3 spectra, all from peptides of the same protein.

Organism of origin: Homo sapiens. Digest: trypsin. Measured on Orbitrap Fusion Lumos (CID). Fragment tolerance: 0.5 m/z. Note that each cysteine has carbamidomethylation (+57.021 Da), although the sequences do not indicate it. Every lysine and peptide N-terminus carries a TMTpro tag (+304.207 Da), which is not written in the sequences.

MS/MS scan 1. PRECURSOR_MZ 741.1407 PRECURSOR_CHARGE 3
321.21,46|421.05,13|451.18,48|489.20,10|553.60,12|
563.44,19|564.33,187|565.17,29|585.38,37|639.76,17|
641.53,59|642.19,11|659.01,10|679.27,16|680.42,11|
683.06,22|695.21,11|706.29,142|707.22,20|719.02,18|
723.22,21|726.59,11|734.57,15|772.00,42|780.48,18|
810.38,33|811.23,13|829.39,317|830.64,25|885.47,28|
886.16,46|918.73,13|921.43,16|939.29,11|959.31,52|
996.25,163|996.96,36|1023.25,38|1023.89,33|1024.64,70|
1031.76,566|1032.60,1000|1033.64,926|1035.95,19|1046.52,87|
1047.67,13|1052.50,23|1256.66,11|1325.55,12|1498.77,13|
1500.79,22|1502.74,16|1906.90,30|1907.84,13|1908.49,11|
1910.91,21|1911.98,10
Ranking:
1) KKLEMDLK, 99%
Peaks accounted for: [(829.39, "b6^2"), (564.33, "y2"), (706.29, "b4^2"), (451.18, "y1"), (886.16, "b7^2"), (772.00, "b5^2"), (585.38, "b2^2"), (810.38, "y4"), (565.17, "y2 13C"), (1052.50, "y6"), (811.23, "y4 13C")]

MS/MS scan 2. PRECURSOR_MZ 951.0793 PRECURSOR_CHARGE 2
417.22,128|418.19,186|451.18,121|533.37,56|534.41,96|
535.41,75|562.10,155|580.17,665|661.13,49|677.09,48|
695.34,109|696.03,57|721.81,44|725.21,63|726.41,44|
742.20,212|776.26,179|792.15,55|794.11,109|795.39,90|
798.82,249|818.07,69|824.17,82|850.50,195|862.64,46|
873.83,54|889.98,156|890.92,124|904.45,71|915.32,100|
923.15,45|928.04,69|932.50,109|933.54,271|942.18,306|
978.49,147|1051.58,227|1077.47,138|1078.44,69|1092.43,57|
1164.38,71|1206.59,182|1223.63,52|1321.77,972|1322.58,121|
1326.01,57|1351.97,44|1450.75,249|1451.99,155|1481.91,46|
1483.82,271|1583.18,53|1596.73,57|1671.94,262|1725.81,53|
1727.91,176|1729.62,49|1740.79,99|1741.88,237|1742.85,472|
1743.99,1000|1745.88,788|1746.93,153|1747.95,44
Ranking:
1) LKQVEDEK, 99%
Peaks accounted for: [(1321.77, "b6"), (580.17, "y2"), (942.18, "precursor-H2O^2"), (1483.82, "y7"), (1450.75, "b7"), (1051.58, "y6"), (742.20, "y7^2"), (850.50, "b2"), (418.19, "b1"), (1206.59, "b5"), (978.49, "b3"), (1077.47, "b4"), (1322.58, "b6 13C"), (451.18, "y1"), (695.34, "y3"), (824.17, "y4"), (1078.44, "b4 13C")]

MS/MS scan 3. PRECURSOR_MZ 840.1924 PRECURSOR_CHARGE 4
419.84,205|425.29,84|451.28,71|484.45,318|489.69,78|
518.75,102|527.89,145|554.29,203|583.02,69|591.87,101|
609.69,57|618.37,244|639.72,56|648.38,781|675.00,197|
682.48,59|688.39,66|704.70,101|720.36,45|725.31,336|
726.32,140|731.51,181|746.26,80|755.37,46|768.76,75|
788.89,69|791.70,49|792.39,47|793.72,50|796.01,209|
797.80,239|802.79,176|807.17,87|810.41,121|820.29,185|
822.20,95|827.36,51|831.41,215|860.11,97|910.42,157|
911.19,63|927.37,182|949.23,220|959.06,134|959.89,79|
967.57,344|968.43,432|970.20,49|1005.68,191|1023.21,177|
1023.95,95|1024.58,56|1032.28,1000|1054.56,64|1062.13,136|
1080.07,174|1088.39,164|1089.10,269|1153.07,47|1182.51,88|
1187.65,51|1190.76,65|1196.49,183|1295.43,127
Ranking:
1) DFSALESQLQDTQELLQEENRQK, 99%
Peaks accounted for: [(1032.28, "y14^2"), (648.38, "b9^2"), (968.43, "y13^2"), (967.57, "b6"), (725.31, "b4"), (484.45, "b6^2"), (618.37, "y7^2"), (797.80, "y17^3"), (949.23, "b14^2"), (831.41, "y4-H2O"), (796.01, "y10^2"), (554.29, "y6^2"), (675.00, "y8^2"), (1005.68, "b15^2"), (820.29, "b12^2 or b5-H2O"), (1196.49, "y17^2"), (731.51, "y9^2"), (1023.21, "y14-H2O^2"), (1088.39, "y15^2"), (910.42, "y12^2"), (527.89, "b7^2"), (726.32, "b4 13C"), (1062.13, "b16^2"), (959.06, "y13-H2O^2"), (1295.43, "b9"), (810.41, "a5"), (860.11, "y11^2"), (1182.51, "b8"), (425.29, "y4^2"), (489.69, "y5^2"), (451.28, "y1"), (1190.76, "b18^2"), (1054.56, "b7")]

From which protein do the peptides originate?
Myosin-9 (MYH9, P35579).